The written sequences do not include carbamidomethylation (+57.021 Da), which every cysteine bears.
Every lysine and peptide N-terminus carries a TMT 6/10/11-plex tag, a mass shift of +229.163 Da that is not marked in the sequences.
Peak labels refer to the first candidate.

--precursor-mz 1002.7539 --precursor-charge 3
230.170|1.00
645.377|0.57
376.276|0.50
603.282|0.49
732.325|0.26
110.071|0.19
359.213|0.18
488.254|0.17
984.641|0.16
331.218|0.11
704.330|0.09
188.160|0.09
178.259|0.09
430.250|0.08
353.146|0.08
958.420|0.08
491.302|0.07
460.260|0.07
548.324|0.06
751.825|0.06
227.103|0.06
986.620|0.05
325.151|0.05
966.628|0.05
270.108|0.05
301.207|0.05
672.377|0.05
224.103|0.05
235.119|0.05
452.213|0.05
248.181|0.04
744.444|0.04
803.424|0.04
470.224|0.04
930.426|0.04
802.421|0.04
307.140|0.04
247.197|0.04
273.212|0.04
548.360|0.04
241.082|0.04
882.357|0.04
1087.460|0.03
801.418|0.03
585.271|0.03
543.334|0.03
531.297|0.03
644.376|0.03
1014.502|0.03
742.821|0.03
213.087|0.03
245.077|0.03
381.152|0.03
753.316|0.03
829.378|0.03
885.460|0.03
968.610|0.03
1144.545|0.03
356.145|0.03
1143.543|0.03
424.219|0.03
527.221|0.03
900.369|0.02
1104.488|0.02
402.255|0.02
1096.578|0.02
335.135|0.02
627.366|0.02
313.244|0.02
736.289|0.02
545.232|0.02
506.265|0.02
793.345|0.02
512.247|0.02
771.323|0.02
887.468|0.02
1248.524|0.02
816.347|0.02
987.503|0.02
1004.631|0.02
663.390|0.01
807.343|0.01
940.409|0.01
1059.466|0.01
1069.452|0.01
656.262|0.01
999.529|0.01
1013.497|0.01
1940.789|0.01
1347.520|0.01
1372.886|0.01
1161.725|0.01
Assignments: 376.276: y_1 +K | 491.302: y_2 +D | 548.324: y_3 +G | 645.377: y_4 +P | 744.444: y_5 +V | 882.357: y_14++ | 359.213: b_1 +E | 488.254: b_2 +E | 603.282: b_3 +D | 732.325: b_4 +E | 829.378: b_5 +P | 958.420: b_6 +E | 1087.460: b_7 +E | 751.825: b_11++ | 816.347: b_12++ +E | 531.297: y_3-NH3 | 627.366: y_4-H2O | 999.529: y_8-H3PO4 | 1096.578: y_9-H3PO4 | 585.271: b_3-H2O | 940.409: b_6-H2O | 1069.452: b_7-H2O | 742.821: b_11-H2O++ | 807.343: b_12-H2O++ | 331.218: a_1 | 460.260: a_2 | 704.330: a_4 | 930.426: a_6 | 1059.466: a_7 | 227.103: int(EP) | 245.077: int(ED) | 270.108: int(PGD) | 356.145: int(EPE) | 512.247: int(PEER) | 230.170: whole tag
Proposed peptides: {"EEDEPEERSGDET(ph)PGS(ph)EVPGDK": "80%", "EEDEPEERS(ph)GDETPGS(ph)EVPGDK": "15%"}
From protein: Heterogeneous nuclear ribonucleoprotein U-like protein 2 (HNRNPUL2, Q1KMD3)
Location: 153-174
Organism: Homo sapiens

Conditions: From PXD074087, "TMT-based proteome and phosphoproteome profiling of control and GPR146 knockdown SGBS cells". In terms of species, the sample is from Homo sapiens. Urea lysis, TCEP/chloroacetamide, Lys-C/trypsin digestion, HLB desalting; TiO2 phosphopeptide enrichment; TMT6plex labelling, pooling, high-pH RP fractionation; nLC1000 with 50 cm EasySpray C18, 70 min gradient, Orbitrap Fusion Lumos DDA positive mode, HCD. Recorded for this sample: strain: SGBS; material: preadipocyte cells; extract: TiO2-enriched phosphopeptides; multiplexed conditions: control and GPR146 knockdown, 3 replicates each. Peptides were generated by digestion with trypsin. Fragmentation: HCD; instrument: Orbitrap Fusion Lumos.